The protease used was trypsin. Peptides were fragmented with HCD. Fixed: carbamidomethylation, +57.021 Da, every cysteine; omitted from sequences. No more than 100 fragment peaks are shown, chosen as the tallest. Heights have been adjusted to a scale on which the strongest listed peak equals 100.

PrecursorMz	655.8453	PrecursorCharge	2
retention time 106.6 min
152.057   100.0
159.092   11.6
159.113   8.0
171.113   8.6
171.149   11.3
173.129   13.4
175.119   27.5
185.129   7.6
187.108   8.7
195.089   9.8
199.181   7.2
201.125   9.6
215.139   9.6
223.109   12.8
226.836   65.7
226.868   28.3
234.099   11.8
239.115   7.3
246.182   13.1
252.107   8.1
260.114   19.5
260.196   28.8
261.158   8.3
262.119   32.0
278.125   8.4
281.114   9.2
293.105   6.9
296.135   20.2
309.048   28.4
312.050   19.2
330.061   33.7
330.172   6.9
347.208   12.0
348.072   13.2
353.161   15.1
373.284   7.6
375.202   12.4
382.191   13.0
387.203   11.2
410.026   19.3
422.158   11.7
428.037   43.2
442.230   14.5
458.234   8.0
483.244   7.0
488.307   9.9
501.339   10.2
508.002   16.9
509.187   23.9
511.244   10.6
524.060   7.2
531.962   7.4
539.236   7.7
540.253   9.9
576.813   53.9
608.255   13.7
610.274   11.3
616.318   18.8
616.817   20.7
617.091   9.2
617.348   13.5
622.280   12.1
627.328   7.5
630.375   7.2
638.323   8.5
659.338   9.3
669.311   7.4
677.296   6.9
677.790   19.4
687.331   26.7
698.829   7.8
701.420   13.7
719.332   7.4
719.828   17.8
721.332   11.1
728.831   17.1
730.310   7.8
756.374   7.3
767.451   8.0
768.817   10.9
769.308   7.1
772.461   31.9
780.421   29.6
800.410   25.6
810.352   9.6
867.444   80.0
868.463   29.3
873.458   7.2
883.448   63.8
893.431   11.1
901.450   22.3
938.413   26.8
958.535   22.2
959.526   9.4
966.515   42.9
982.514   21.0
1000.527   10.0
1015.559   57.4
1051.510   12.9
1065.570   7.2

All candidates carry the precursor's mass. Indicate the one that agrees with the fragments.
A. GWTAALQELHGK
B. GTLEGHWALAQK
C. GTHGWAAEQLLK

C.

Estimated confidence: 99%
Annotated peaks: 159.09 (Imm-W), 260.20 (y2), 278.13 (b3-H2O), 296.14 (b3), 353.16 (b4), 373.28 (y3), 442.23 (int AEQL), 501.34 (y4), 511.24 (a5), 539.24 (b5), 576.81 (y10²⁺), 610.27 (b6), 627.33 (y11²⁺), 630.38 (y5), 701.42 (y6), 772.46 (y7), 810.35 (b8), 938.41 (b9), 958.54 (y8), 1015.56 (y9), 1051.51 (b10)